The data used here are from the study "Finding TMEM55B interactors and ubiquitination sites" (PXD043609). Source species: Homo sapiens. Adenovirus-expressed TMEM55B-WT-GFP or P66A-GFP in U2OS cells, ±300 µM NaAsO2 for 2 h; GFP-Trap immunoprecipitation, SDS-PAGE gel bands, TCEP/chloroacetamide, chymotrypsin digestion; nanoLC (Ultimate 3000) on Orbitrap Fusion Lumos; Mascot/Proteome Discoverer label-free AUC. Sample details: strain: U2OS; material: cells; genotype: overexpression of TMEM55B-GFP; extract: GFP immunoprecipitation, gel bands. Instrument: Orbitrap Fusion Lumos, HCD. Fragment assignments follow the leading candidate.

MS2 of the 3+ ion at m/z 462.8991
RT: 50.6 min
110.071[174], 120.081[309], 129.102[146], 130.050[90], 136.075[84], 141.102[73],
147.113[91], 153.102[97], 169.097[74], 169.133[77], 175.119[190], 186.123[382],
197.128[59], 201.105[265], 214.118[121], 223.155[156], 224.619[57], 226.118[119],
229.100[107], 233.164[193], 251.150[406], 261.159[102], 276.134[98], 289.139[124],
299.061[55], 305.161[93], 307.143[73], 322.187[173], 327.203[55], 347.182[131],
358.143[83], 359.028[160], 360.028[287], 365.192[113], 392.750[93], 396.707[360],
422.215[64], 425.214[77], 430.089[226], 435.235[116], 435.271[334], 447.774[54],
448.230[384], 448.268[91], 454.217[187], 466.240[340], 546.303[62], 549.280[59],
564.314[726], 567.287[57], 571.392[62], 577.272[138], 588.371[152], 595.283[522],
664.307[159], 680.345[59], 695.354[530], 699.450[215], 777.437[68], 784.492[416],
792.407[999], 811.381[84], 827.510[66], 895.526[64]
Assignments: 175.12 = y(1) +R, 322.19 = y(2) +F, 435.27 = y(3) +I, 564.31 = y(4) +E, 695.35 = y(5) +M, 792.41 = y(6) +P, 396.71 = y(6)^2, 251.15 = b(2) +HL, 365.19 = b(3) +N, 466.24 = b(4) +T, 595.28 = b(5) +E, 305.16 = y(2)-17, 546.30 = y(4)-18, 347.18 = b(3)-18, 448.23 = b(4)-18, 224.62 = b(4)-18^2, 577.27 = b(5)-18, 289.14 = b(5)-18^2, 223.16 = a(2), 567.29 = a(5), 201.11 = internal-PM-28, 229.10 = internal-PM, 233.16 = internal-IF-28, 261.16 = internal-IF, 358.14 = internal-EPM, 110.07 = imm. H, 120.08 = imm. F
Candidates, best first:
  HLNTEPMEIFR, 99%
Mods: none; Formula: C61H95N17O18S; Calculated monoisotopic mass: 1385.6762 Da; Precursor error: -0.5 ppm; Backbone bonds with an ion: 9 of 10; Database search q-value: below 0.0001